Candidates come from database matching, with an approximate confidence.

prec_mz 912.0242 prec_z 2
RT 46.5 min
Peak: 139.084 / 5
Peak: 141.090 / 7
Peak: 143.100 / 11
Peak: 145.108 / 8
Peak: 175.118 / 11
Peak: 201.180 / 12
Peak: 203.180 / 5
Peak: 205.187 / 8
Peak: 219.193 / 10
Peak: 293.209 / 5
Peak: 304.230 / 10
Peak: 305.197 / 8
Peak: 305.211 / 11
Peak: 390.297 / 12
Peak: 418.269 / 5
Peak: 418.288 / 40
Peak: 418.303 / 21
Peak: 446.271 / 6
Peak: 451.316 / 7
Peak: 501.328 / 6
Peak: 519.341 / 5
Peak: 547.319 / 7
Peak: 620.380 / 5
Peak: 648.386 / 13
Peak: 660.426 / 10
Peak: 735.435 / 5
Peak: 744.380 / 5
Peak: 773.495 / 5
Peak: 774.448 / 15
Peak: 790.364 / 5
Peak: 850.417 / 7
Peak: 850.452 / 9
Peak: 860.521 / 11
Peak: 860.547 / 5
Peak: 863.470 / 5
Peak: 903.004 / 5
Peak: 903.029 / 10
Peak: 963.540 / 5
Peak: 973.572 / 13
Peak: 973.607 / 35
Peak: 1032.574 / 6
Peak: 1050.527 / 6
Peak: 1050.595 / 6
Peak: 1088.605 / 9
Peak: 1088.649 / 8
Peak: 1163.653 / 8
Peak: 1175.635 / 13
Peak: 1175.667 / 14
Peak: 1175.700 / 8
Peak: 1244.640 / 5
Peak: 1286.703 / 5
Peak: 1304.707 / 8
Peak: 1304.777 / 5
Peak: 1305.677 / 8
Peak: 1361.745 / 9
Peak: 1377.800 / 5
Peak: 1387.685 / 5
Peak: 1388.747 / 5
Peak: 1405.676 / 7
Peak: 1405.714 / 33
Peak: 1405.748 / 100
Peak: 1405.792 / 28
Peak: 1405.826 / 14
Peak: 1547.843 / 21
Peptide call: (itraq8)-ITESDLSLLTASIR (99%)
Modified residues: an iTRAQ 8-plex tag on the N-terminus
Molecular formula: C72[13C]7H139N20[15N]O27
Error: -0.9 ppm
Matched intensity: 44%
Backbone bonds with an ion: 11 of 13
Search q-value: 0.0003
Protein: Calponin-homology (CH) domain-containing protein (FLNC, A0ABI7X0H7)
Species: Felis catus
Fragment annotation: y(1) = 175.12; intact tag = 305.21; a(1) = 390.30; b(1) = 418.30; y(4) = 446.27; b(2)-18 = 501.33; b(2) = 519.34; y(5) = 547.32; b(3) = 648.39; y(7) = 773.50; b(5) = 850.45; y(8) = 860.52; parent-18^2 = 903.03; b(6) = 963.54; y(9) = 973.61; y(10) = 1088.65; b(8) = 1163.65; y(11) = 1175.67; y(12)-18 = 1286.70; y(12) = 1304.71; b(10) = 1377.80; y(13)-17 = 1388.75; y(13) = 1405.75

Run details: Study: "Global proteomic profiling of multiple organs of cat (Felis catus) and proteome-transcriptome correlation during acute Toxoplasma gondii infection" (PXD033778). Source organism: Felis catus. Cleavage enzyme: trypsin. Mass spectrometer used: TripleTOF 5600.